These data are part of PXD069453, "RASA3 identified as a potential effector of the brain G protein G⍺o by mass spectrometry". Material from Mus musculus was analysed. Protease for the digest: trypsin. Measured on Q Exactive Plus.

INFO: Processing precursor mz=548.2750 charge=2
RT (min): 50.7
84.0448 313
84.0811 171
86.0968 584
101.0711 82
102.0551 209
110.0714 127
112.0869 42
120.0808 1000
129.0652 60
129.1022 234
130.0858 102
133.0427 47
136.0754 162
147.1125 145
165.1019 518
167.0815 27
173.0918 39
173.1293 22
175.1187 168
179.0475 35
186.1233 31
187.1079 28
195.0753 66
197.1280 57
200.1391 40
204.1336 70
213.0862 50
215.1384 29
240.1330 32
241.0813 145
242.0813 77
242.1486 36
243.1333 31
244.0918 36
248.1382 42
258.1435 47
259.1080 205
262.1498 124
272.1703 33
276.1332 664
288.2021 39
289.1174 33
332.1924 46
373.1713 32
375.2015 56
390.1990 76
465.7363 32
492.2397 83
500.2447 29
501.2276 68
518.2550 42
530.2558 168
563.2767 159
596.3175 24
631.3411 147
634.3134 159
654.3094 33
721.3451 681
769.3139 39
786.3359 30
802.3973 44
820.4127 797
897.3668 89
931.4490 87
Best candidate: FQVSAATESR - 99%
PTMs: none
Formula: C46H74N14O17
Monoisotopic mass: 1094.5356 Da
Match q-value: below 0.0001
From protein: Ankyrin-2 (Ank2, Q8C8R3)
Precursor neutral mass: 1094.535 Da
Order taken from the database: F1-Q2, T7-E8
Fragment assignments: imm. E-H2O = 84.04 | imm. Q = 101.07 | imm. E = 102.06 | imm. R-NH3 = 112.09 | imm. F = 120.08 | int(AT) = 173.09 | y1+ = 175.12 | int(VS) = 187.11 | int(VSA-H2O) = 240.13 | a2+ = 248.14 | int(VSA) = 258.14 | b2-NH3+ = 259.11 | y2+ = 262.15 | b2+ = 276.13 | int(AATE) = 373.17 | b3+ = 375.20 | y9-H2O++ = 465.74 | y4+ = 492.24 | y5+ = 563.28 | y6+ = 634.31 | y7+ = 721.35 | y8-H2O+ = 802.40 | y8+ = 820.41 | y9-NH3+ = 931.45